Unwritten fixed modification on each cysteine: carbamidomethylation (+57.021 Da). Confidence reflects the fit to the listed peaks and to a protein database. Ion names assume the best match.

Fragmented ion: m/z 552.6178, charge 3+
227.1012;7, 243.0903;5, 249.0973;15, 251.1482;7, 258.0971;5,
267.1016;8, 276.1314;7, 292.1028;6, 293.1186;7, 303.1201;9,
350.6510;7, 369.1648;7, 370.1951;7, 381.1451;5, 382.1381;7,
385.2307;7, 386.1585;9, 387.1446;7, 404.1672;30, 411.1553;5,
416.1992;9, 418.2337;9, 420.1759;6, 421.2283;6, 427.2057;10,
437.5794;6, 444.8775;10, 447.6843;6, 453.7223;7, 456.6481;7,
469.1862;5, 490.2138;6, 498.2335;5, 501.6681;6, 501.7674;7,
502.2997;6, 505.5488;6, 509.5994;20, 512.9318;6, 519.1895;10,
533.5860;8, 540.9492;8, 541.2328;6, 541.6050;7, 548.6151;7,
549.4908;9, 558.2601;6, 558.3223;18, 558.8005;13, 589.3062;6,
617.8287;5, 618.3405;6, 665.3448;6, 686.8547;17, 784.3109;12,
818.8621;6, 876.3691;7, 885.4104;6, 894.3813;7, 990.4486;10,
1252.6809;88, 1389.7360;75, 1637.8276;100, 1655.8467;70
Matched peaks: 501.77 (y8^2), 558.32 (y9^2), 1252.68 (y10), 418.23 (y10^3), 1389.74 (y11), 404.17 (b3), 541.23 (b4), 558.26 (y4-NH3), 617.83 (y10-H2O^2), 618.34 (y10-NH3^2), 686.85 (y11-NH3^2), 249.10 (b2-H2O), 386.16 (b3-H2O), 1655.85 (precursor)
Assignment: EHHHLNSLIDRER
Reliability: strong, 90%
Also possible: nothing close
Elemental formula: C69H110N26O22; Calculated monoisotopic mass: 1654.8288 Da; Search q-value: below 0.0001; Protein: Metal-dependent hydrolase (CCNA_01406, A0A0H3C6G1); Location: 90-102; Protein's organism: Caulobacter vibrioides; Neutral mass: 1654.832 Da; Order taken from the database: E1-H2, N6-R13

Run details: The analysed material came from Caulobacter vibrioides NA1000. Recorded for this sample: strain: NA1000; material: whole cells. Protease used: trypsin. Recorded on timsTOF Pro.